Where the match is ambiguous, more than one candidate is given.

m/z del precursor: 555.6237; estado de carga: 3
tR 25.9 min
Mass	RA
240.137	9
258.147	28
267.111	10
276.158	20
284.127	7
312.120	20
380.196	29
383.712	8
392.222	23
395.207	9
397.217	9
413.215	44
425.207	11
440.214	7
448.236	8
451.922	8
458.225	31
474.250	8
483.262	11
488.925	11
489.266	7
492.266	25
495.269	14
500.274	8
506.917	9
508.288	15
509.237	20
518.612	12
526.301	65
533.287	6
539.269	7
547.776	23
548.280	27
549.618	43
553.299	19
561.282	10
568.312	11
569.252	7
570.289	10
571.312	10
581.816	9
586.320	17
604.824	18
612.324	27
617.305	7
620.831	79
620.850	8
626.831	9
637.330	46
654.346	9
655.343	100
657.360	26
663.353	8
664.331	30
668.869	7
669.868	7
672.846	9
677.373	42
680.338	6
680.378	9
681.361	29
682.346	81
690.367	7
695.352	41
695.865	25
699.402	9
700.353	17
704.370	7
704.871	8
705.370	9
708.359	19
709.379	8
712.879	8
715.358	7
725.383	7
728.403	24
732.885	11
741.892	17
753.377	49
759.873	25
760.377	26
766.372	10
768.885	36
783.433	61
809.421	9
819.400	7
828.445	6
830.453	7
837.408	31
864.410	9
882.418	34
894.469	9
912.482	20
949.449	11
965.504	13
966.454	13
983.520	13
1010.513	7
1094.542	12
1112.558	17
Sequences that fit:
- [Glu->pyro-Glu]-EAELKEAEKELHEK: 75%
- something else: 25%
Interpreted peaks:
m/z 276.16: y(2)
m/z 413.22: y(3)
m/z 526.30: y(4)
m/z 655.34: y(5)
m/z 783.43: y(6)
m/z 392.22: y(6)^2+
m/z 912.48: y(7)
m/z 983.52: y(8)
m/z 492.27: y(8)^2+
m/z 1112.56: y(9)
m/z 620.83: y(10)^2+
m/z 677.37: y(11)^2+
m/z 741.89: y(12)^2+
m/z 518.61: y(13)^3+
m/z 312.12: b(3)
m/z 425.21: b(4)
m/z 553.30: b(5)
m/z 682.35: b(6)
m/z 753.38: b(7)
m/z 882.42: b(8)
m/z 1010.51: b(9)
m/z 570.29: b(10)^2+
m/z 626.83: b(11)^2+
m/z 695.35: b(12)^2+
m/z 759.87: b(13)^2+
m/z 258.15: y(2)-H2O
m/z 395.21: y(3)-H2O
m/z 508.29: y(4)-H2O
m/z 637.33: y(5)-H2O
m/z 383.71: y(6)-NH3^2+
m/z 894.47: y(7)-H2O
m/z 448.24: y(7)-NH3^2+
m/z 965.50: y(8)-H2O
m/z 483.26: y(8)-H2O^2+
m/z 1094.54: y(9)-H2O
m/z 547.78: y(9)-H2O^2+
m/z 548.28: y(9)-NH3^2+
m/z 612.32: y(10)-NH3^2+
m/z 668.87: y(11)-NH3^2+
m/z 732.89: y(12)-H2O^2+
m/z 768.89: y(13)-NH3^2+
m/z 664.33: b(6)-H2O
m/z 864.41: b(8)-H2O
m/z 561.28: b(10)-H2O^2+
m/z 284.13: a(3)
m/z 654.35: a(6)
m/z 725.38: a(7)
m/z 549.62: precursor-H2O^3+
m/z 267.11: int(HE)
m/z 380.20: int(ELH)
m/z 458.23: int(KEAE)
m/z 500.27: int(ELKE)
m/z 509.24: int(ELHE)
m/z 760.38: b(13)^2+ M+1

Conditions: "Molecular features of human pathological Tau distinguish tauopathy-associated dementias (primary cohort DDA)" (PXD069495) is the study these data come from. Species of origin: Homo sapiens. Sample details: material: cerebral cortex; clinical group: Alzheimer disease; extract: sarkosyl-insoluble fraction. Enzyme used for proteolysis: trypsin. Data were collected on timsTOF Pro.